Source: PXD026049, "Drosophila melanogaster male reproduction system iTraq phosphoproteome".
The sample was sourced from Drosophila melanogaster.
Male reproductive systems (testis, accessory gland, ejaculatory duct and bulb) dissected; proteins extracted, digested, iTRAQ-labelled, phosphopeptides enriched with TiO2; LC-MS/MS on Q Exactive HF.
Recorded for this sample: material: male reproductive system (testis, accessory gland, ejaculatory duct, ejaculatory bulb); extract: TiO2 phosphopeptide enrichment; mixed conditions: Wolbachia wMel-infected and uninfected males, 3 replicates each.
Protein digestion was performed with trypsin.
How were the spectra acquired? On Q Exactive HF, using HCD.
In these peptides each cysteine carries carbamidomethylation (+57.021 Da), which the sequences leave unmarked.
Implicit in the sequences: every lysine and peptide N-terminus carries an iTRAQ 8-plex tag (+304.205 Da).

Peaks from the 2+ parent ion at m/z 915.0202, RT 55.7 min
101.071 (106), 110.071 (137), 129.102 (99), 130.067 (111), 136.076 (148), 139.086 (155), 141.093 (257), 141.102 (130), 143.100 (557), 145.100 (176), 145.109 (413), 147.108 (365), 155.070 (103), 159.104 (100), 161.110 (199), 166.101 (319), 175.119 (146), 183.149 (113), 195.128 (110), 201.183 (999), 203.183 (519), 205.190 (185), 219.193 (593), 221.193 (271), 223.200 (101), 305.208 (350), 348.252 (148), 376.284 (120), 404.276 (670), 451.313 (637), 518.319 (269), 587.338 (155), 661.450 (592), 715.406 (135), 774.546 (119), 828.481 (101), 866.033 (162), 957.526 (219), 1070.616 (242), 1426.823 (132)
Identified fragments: 451.313 y1 +K, 661.450 y3 +PL, 774.546 y4 +L, 404.276 b1 +V, 518.319 b2 +N, 587.338 b3-H3PO4, 715.406 b4-H3PO4, 828.481 b5-H3PO4, 957.526 b6-H3PO4, 1070.616 b7-H3PO4, 376.284 a1, 866.033 prec-H3PO4++, 101.071 imm Q, 305.208 cleaved tag
Ranked matches:
1. VNS(+79.97)QLELPLK, confident, 99%
Chemical formula: C65[13C]14H138N19[15N]2O25P
Explained intensity: 37%
Neutral mass: 1828.026 Da
Order taken from the database: S3-E6, P8-L9